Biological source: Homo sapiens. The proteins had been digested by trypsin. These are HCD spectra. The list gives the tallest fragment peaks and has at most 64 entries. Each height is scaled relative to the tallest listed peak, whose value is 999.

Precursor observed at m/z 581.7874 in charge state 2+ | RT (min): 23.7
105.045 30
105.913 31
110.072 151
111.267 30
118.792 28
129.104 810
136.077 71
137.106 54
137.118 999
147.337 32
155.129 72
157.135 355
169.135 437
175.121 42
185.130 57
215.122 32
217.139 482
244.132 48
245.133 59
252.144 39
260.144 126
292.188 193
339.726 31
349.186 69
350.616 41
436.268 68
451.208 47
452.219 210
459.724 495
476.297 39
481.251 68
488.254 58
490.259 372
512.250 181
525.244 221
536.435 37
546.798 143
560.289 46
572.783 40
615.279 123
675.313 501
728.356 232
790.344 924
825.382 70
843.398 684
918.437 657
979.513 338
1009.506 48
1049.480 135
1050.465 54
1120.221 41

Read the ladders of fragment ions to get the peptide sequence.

Precursor m/z 581.7874 at 2+ works out to 1161.560 Da neutral mass.

We read the y series from the C-terminus, starting from water plus a proton (19.018):
y1 175.121: +156.103 = R
y3 349.186: +174.065 = maybe S + S
y4 512.250: +163.064 = Y
y5 675.313: +163.063 = Y
y6 790.344: +115.031 = D
y7 918.437: +128.093 = K
y8 1049.480: +131.043 = M
Delta mass, final y ion to intact peptide (MH+): 113.09 = L/I

The b ions, taken from the N-terminus, build up from a proton (1.007):
b2 245.133: +244.126 = tentatively F + P, or L/I + M, order unknown
b4 488.254: +243.121 = tentatively D + K, or R + S, order unknown

Putting the steps together: LMKDYY<174.065>R. This is not a full sequence. L is written for L/I.

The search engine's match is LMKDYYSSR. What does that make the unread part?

- SS: calculated 174.064, observed 174.065
The whole peptide comes to 1161.549 Da, against 1161.560 measured.

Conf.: 99%
Fragment ions:
* 175.121 = y1+
* 349.186 = y3+
* 512.250 = y4+
* 675.313 = y5+
* 790.344 = y6+
* 918.437 = y7+
* 459.724 = y7++
* 1049.480 = y8+
* 525.244 = y8++
* 245.133 = b2+
* 488.254 = b4+
* 451.208 = b7++
* 217.139 = a2+
* 572.783 = parent-H2O++
* 136.077 = imm. Y